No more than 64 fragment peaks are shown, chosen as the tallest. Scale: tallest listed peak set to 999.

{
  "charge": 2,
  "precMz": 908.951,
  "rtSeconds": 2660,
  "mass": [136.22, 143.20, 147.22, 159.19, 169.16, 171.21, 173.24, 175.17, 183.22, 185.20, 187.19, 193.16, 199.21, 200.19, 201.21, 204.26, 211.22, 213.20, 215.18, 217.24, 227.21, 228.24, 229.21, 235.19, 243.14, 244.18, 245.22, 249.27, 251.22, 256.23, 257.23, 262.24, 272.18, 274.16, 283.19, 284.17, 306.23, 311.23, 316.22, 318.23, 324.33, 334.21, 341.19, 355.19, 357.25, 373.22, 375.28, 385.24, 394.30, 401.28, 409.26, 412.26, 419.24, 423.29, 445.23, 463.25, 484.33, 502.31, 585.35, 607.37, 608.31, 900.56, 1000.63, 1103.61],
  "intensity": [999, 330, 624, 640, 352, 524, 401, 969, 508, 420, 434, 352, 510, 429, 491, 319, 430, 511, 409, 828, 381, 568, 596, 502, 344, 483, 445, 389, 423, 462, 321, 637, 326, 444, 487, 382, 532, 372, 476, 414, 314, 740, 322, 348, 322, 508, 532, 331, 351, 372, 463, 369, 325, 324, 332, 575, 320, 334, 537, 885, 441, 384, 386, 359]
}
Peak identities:
- 147.22: y1 +K
- 262.24: y2 +D
- 409.26: y3 +F
- 1103.61: y9
- 274.16: b3 +GSE
- 373.22: b4 +V
- 502.31: b5 +E
- 355.19: b4-H2O
Proposed peptide: GSEVEVLHLDESIFDK (strong)
Mods: none
Theoretical neutral mass: 1815.8891 Da
Matched intensity: 13%
From protein: Uncharacterized protein LOC100578631 (100578631, A0A7M7H355)
Protein positions: 507-522

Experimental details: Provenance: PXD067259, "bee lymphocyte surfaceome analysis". Sample source (organism): Apis mellifera. Experimental condition: material: hemocytes; extract: cell-surface tryptic shaving peptides. Protease: trypsin. The spectra come from Orbitrap Exploris 240, and fragmentation was by HCD. Low-resolution MS/MS; allow 0.5 m/z on fragment masses.